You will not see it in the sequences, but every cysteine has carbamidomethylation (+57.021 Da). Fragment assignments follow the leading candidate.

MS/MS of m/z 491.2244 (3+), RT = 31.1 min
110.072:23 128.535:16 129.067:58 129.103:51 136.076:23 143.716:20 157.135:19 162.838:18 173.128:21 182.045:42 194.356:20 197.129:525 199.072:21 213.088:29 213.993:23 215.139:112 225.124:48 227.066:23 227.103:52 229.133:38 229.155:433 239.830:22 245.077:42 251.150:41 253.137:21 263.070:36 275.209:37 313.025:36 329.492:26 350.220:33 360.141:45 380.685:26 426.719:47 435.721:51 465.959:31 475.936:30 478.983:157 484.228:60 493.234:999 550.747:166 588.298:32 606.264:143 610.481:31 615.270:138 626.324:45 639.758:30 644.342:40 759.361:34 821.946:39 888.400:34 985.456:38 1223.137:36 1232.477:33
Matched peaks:
ion	m/z
int(DP)	213.088
a(2)	215.139
b(2)-H2O	225.124
int(PE)	227.103
y(2)-H2O	245.077
y(3)	360.141
y(8)-H2O 2+	484.228
y(8) 2+	493.234
y(9) 2+	550.747
y(10)-H2O 2+	606.264
y(10) 2+	615.270
y(5)-H2O	626.324
y(5)	644.342
y(6)	759.361
y(7)	888.400
y(8)	985.456
Candidate sequences:
1. EIEDPEDRKPED	firm, 99%
Chemical formula: C60H94N16O27 | Theoretical neutral mass: 1470.6474 Da | Bonds covered: 7 of 11 | From protein: Calnexin (CANX, P27824) | Position in protein: 275-286 | Species: Homo sapiens | Precursor neutral mass: 1470.651 Da | Residues the ladder does not order: E1-I2, R8-K9, P10-D12

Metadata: Sample source (organism): Homo sapiens. The method of fragmentation was HCD.